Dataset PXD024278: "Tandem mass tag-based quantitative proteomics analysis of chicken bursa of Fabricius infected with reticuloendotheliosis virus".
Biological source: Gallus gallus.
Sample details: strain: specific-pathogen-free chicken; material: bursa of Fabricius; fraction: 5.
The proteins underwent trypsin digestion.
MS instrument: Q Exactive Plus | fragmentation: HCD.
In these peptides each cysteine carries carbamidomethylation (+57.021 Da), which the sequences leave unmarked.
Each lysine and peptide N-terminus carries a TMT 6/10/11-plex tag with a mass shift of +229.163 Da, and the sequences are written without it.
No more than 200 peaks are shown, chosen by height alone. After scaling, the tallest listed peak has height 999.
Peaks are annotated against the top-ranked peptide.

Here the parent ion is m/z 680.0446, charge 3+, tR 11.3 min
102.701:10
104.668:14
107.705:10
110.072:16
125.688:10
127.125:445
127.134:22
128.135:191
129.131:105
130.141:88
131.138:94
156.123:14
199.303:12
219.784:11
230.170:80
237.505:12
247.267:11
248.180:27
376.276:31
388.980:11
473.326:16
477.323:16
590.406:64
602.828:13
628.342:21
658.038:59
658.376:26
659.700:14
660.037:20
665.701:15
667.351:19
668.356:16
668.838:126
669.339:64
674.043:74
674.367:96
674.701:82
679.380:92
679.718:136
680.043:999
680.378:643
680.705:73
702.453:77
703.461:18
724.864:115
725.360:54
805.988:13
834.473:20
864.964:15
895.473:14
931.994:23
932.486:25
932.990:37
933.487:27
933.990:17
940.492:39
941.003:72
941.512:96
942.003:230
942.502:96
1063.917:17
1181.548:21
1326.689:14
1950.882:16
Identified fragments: 127.125 is reporter; 127.134 is reporter; 128.135 is reporter; 129.131 is reporter; 130.141 is reporter; 131.138 is reporter; 230.170 is whole tag; 376.276 is y1; 477.323 is y2; 590.406 is y3; 602.828 is b6^2+; 667.351 is b7^2+; 668.838 is y9^2+; 669.339 is y9^2+ M+1; 674.043 is prec-H2O^3+; 674.367 is prec-NH3^3+; 674.701 is prec-NH3^3+ M+1; 680.043 is prec^3+; 680.378 is prec^3+ M+1; 702.453 is b2; 703.461 is b2 M+1; 724.864 is b8^2+; 725.360 is b8^2+ M+1; 834.473 is y5
Best hit: KN(deam)GRCEEDITK
ID confidence: 99%
Modifications: deamidation on N2
Error: -0.7 ppm
Explained intensity: 71%
Bond coverage: 6 of 10
Organism: Gallus gallus